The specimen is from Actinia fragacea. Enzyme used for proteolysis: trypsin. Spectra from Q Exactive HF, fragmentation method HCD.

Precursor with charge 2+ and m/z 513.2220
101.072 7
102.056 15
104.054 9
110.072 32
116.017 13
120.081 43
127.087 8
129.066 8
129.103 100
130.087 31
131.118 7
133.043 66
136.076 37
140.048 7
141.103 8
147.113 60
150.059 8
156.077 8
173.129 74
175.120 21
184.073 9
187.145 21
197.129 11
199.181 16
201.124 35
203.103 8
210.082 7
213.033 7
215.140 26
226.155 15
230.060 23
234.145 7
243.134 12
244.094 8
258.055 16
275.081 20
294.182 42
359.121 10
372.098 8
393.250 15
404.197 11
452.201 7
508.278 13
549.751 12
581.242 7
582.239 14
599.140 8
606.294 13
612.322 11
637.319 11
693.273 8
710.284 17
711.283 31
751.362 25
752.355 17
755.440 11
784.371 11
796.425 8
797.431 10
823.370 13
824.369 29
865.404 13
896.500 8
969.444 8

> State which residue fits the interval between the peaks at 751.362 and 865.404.
With a residue mass of 114.043, asparagine (N) matches the gap of 114.042.

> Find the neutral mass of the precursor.
Computed: 1024.429 Da. Method: (m/z − 1.00728) × 2.

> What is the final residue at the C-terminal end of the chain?
K, that is, lysine.

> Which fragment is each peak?
147.113 y1, 294.182 y2, 393.250 y3, 508.278 y4, 637.319 y5, 751.362 y6, 865.404 y7, 275.081 b2, 129.103 y1-H2O, 130.087 y1-NH3, 258.055 b2-NH3, 372.098 b3-NH3, 133.043 a1, 359.121 NED internal, 102.056 Imm-E, 120.081 Imm-F

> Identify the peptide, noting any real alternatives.
C(cam)NNEDVFK
Reliability: 0.99

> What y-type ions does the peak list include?
y1, y2, y3, y4, y5, y6 and y7.